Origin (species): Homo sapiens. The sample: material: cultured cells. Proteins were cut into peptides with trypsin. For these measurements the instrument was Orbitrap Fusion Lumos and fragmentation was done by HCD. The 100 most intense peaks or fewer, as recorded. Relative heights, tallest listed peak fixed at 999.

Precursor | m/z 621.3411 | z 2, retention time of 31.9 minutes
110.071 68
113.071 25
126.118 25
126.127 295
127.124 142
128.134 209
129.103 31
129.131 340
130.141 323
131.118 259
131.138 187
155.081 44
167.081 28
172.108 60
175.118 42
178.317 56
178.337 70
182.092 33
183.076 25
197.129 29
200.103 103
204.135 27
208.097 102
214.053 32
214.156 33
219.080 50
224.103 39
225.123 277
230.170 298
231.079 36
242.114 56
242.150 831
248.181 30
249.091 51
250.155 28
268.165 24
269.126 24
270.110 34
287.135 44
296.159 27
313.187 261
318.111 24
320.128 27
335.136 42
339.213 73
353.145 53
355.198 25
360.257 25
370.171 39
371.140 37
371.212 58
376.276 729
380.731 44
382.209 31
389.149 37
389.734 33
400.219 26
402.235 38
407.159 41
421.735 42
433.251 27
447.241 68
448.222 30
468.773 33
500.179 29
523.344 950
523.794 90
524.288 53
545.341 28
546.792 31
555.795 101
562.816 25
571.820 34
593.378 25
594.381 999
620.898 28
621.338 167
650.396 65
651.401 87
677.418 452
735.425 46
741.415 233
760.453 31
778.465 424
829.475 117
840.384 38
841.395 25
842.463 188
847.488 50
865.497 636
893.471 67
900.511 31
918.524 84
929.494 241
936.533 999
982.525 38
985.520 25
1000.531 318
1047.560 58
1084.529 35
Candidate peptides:
1) IQASTM[Oxidation]AFK[TMT6plex], 99%
Molecular formula: C52[13C]4H93N12[15N]O16S
Monoisotopic mass: 1240.6688 Da
Mass error: -1.0 ppm
Protein's organism: Homo sapiens
Precursor neutral mass: 1240.668 Da
Ions assigned: reporter at 126.12, reporter at 126.13, reporter at 127.12, reporter at 128.13, reporter at 129.13, reporter at 130.14, reporter at 131.14, int QA-CO at 172.11, int QA at 200.10, a2 at 214.16, int M[Oxidation]A at 219.08, b2-NH3 at 225.12, cleaved tag at 230.17, int TM[Oxidation]-H2O at 231.08, b2 at 242.15, int TM[Oxidation] at 249.09, int QAS-H2O at 269.13, int QAS at 287.14, b3-NH3 at 296.16, b3 at 313.19, int TM[Oxidation]A at 320.13, y4-CH4SO²⁺ at 339.21, y4²⁺ at 371.21, y1 at 376.28, b4-H2O at 382.21, y5-CH4SO²⁺ at 389.73, b4 at 400.22, int ASTM[Oxidation] at 407.16, y5²⁺ at 421.74, y2 at 523.34, y8-H2O²⁺ at 555.80, y3 at 594.38, precursor²⁺ at 621.34, y4-CH4SO at 677.42, y4 at 741.42, y5-CH4SO at 778.47, y5 at 842.46, y6-CH4SO at 865.50, y6 at 929.49, y7-CH4SO at 936.53, y7-H2O at 982.53, y7 at 1000.53